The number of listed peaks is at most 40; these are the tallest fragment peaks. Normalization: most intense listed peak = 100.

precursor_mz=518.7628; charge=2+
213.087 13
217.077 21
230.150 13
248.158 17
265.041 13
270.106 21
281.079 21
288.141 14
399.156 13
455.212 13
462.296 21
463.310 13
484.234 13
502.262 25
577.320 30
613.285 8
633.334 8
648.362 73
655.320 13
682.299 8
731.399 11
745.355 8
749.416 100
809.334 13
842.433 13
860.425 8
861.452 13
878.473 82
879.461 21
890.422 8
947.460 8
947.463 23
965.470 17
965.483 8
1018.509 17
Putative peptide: ASETADTITK
Probability correct: 0.99
Modifications: none
Molecular formula: C42H73N11O19
Theoretical neutral mass: 1035.5084 Da
Precursor error: +2.5 ppm
Bonds covered: 7 of 9
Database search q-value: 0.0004
Observed mass: 1035.511 Da
Residues the ladder does not order: S2-E3, T7-I8
Annotation: [(230.150, "y(2)-H2O"), (248.158, "y(2)"), (270.106, "b(3)-H2O"), (462.296, "y(4)"), (577.320, "y(5)"), (648.362, "y(6)"), (731.399, "y(7)-H2O"), (749.416, "y(7)"), (860.425, "y(8)-H2O"), (890.422, "b(9)"), (947.463, "y(9)-H2O"), (965.483, "y(9)")]

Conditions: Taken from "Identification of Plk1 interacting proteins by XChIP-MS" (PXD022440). The sample originates from Xenopus laevis. Sample details: material: chromatin immunoprecipitate from sperm nuclei replicated in egg extract; extract: formaldehyde cross-linked chromatin immunoprecipitation, in-gel tryptic digest. The digesting enzyme was trypsin. The experiment used TripleTOF 4600 as its mass spectrometer.